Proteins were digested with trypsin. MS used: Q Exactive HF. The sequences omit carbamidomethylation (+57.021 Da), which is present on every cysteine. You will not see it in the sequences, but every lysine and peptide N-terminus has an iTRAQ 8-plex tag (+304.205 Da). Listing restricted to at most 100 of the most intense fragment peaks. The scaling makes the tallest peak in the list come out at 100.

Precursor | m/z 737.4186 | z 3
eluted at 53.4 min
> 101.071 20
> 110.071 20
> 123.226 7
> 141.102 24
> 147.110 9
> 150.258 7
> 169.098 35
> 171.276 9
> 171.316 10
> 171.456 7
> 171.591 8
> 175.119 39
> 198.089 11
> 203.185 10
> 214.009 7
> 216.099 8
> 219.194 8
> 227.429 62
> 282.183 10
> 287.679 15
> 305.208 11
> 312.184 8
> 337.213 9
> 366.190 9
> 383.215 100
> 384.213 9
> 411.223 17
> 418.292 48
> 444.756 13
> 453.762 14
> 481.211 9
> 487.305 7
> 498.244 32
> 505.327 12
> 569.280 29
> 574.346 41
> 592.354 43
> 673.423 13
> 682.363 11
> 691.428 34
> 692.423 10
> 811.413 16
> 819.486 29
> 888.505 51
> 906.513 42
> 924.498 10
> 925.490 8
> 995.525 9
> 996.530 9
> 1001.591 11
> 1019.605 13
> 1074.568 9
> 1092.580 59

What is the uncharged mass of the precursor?
Computed: 2209.234 Da. Method: (m/z − 1.00728) × 3.

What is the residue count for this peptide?
Residue count: 18.

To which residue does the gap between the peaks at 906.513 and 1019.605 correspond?
The gap equals 113.092 and corresponds to leucine or isoleucine (L/I), which has a residue mass of 113.084.

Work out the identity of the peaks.
y(1) +R: 175.119
y(3) +AH: 383.215
y(4) +N(+0.98): 498.244
y(5) +A: 569.280
y(6) +I: 682.363
y(7) +E: 811.413
y(8) +L: 924.498
y(9) +A: 995.525
y(10) +P: 1092.580
b(1) +I: 418.292
b(2) +S: 505.327
b(3) +S: 592.354
b(4) +V: 691.428
b(5) +Q: 819.486
b(6) +S: 906.513
b(7) +I: 1019.605
y(3)-NH3: 366.190
y(4)-NH3: 481.211
y(10)-H2O: 1074.568
b(3)-H2O: 574.346
b(4)-H2O: 673.423
b(6)-H2O: 888.505
b(7)-H2O: 1001.591
internal PA-CO: 141.102
internal PA: 169.098
internal QS-H2O: 198.089
internal QS: 216.099
internal PAL: 282.183
internal PALE: 411.223
imm Q: 101.071
imm H: 110.071
y(9) M+1: 996.530

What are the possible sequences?
ISSVQSIVPALEIAN(+0.98)AHR, 99%

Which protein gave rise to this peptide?
60 kDa heat shock protein, mitochondrial (HSPD1, A0A452DQM6), residues 251 to 268 (other genes whose proteins hold it: 1).

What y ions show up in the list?
y1, y3, y4, y5, y6, y7, y8, y9 and y10.

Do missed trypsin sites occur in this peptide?
No missed cleavages.

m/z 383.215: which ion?
m/z 383.215 = y(3); the last 3 residues (AHR), charge 1+.